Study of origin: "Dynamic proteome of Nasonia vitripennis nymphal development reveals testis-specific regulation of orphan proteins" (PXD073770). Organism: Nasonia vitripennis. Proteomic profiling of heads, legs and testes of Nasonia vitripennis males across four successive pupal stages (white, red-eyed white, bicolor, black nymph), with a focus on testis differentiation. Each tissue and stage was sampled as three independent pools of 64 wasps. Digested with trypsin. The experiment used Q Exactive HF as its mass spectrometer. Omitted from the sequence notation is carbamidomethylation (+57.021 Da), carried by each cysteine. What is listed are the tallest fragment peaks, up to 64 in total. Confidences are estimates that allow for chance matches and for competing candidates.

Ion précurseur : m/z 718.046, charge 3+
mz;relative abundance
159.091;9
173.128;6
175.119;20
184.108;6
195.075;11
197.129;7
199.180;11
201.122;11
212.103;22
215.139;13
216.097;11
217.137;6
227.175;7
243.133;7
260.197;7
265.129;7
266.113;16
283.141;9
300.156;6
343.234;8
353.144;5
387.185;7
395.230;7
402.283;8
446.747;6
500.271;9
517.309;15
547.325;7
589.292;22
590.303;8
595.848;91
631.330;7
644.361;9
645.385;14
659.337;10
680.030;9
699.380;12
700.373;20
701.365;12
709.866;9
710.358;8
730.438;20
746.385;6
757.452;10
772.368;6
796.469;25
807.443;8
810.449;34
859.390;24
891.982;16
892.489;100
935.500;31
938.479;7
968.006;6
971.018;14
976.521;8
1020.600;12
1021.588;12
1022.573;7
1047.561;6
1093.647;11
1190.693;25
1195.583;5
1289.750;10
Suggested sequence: NPASYCGIVGLKPTYGLVSR - near certain, 99%
Modifications: only the fixed ones
Backbone bonds with an ion: 10 of 19
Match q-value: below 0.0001
Protein match: Glutamyl-tRNA(Gln) amidotransferase subunit A, mitochondrial (GatA, A0A7M7G576)
Precursor neutral mass: 2151.116 Da
Annotated peaks: {"892.489": "y8", "595.848": "y11^2", "810.449": "y15^2", "935.500": "y17^2", "1190.693": "y11", "212.103": "b2", "730.438": "y14^2", "175.119": "y1", "891.982": "y16^2", "266.113": "b3-NH3", "645.385": "y12^2", "971.018": "y18^2", "195.075": "b2-NH3", "1289.750": "y12", "283.141": "b3", "680.030": "y19^3", "265.129": "b3-H2O", "446.747": "y8^2", "184.108": "a2", "353.144": "b4-NH3"}